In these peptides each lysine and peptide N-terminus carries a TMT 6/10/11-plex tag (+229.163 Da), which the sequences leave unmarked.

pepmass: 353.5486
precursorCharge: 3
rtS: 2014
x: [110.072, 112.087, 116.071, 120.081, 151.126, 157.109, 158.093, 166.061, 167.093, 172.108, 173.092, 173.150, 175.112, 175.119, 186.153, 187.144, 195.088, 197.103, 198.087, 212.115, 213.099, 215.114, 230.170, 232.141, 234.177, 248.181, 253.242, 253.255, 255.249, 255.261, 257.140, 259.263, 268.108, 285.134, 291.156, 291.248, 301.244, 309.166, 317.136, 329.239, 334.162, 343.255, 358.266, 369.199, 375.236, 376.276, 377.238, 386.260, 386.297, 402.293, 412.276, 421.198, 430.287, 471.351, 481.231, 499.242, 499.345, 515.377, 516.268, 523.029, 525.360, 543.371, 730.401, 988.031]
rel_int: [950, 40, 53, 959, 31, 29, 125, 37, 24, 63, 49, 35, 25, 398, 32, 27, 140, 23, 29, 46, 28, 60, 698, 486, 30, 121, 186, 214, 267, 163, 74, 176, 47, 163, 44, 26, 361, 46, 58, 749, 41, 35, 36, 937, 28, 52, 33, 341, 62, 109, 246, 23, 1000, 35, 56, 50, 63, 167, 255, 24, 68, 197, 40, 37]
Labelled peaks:
ion	m/z
y1 +R	175.119
y2 +G	232.141
y3 +H	369.199
y4 +F	516.268
y6 +TL	730.401
b1 +V	329.239
b2 +T	430.287
b3 +L	543.371
y1-H2O	157.109
y1-NH3	158.093
y2-NH3	215.114
y4-NH3	499.242
b2-H2O	412.276
b3-H2O	525.360
a1	301.244
a2	402.293
a3	515.377
internal HG-CO	167.093
internal HG	195.088
internal FH-CO	257.140
internal FH	285.134
immonium H	110.072
immonium R-NH3	112.087
immonium F	120.081
tag ion	230.170
Likeliest peptide: VTLFHGR (0.99)
Modified residues: only the fixed ones | Formula: C46[13C]4H80N13[15N]O11 | Precursor error: +0.4 ppm | Explained intensity: 75% | Backbone bonds with an ion: 6 of 6 | Observed mass: 1057.624 Da

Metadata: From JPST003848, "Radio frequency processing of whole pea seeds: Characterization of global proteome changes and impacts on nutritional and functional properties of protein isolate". Taxonomy: Lathyrus oleraceus subsp. oleraceus. Conditions of this sample: material: seed protein isolate. The protease here was trypsin. MS instrument: Q Exactive.